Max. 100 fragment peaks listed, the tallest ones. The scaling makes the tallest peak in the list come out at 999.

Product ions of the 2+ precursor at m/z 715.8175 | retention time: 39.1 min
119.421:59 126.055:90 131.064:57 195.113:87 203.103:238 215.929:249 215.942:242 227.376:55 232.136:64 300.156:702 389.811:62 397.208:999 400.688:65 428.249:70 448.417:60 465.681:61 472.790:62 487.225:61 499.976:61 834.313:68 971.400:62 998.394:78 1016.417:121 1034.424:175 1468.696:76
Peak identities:
203.103 → y2 +PS
300.156 → y3 +P
397.208 → y4 +P
834.313 → b8
1034.424 → b10 +TV
1016.417 → b10-H2O
195.113 → PP internal
Best hit: DKSDSDDATVPPPS (prob. 0.90)
Molecular formula: C58H91N15O27
Monoisotopic mass: 1429.6209 Da
Precursor error: -0.3 ppm
Backbone bonds with an ion: 4 of 13
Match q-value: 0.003
Protein: At3g63160 (OEP6, Q9M1X3)
Protein positions: 54-67
Taxon: Arabidopsis thaliana
Observed mass: 1429.620 Da
Peptide ends: one end was not made by the enzyme
Order not shown by the fragments: D1-A8, T9-V10, P13-S14

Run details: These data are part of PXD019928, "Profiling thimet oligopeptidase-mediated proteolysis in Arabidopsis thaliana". The sample is from Arabidopsis thaliana. Experimental condition: strain: Col-0; material: leaf (rosette); time: 6 weeks; extract: TCA/acetone extract, SCX peptide enrichment. enzyme=trypsin. Instrument used: Q Exactive HF-X.